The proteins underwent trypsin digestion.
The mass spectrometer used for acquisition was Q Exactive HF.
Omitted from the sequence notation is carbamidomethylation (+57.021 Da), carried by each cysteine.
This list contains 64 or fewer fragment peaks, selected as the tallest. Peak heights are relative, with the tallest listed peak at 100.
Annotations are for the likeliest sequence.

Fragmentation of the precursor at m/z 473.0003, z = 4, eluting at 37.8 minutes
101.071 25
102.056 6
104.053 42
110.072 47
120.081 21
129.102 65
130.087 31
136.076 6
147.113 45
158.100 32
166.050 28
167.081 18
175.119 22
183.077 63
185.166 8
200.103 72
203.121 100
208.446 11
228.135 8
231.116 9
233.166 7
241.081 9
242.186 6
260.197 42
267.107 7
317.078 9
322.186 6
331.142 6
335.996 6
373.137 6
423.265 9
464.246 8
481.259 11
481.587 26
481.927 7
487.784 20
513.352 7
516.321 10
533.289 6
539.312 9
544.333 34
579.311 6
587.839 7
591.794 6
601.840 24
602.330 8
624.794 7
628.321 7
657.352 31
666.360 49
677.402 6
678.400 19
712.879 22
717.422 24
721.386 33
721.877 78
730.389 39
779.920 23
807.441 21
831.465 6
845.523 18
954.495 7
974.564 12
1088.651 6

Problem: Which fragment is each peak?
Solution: 147.113 -> y1 +K, 260.197 -> y2 +L, 717.422 -> y6, 845.523 -> y7 +K, 423.265 -> y7^2+, 974.564 -> y8 +E, 487.784 -> y8^2+, 544.333 -> y9^2+ +L, 601.840 -> y10^2+ +D, 666.360 -> y11^2+ +E, 730.389 -> y12^2+ +Q, 779.920 -> y13^2+ +V, 200.103 -> b2 +AQ, 331.142 -> b3 +M, 129.102 -> y1-H2O, 130.087 -> y1-NH3, 242.186 -> y2-H2O, 657.352 -> y11-H2O^2+, 721.386 -> y12-H2O^2+, 721.877 -> y12-NH3^2+, 183.077 -> b2-NH3, 203.121 -> internal-MV-CO, 228.135 -> internal-VQ, 231.116 -> internal-MV, 373.137 -> internal-QED, 101.071 -> Q immonium, 102.056 -> E immonium, 104.053 -> M immonium

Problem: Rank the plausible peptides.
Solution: AQMVQEDLEKTRAELK
Conf.: 0.99
Competing matches: none close

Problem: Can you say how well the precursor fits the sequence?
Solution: m/z calculated: 473.0004. Resulting error: -0.2 ppm.

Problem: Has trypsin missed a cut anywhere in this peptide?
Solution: Missed sites: 2, after K10 and R12.

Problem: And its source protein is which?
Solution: Moesin (MSN, P26038), residues 449 to 464.

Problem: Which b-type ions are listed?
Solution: b2 and b3.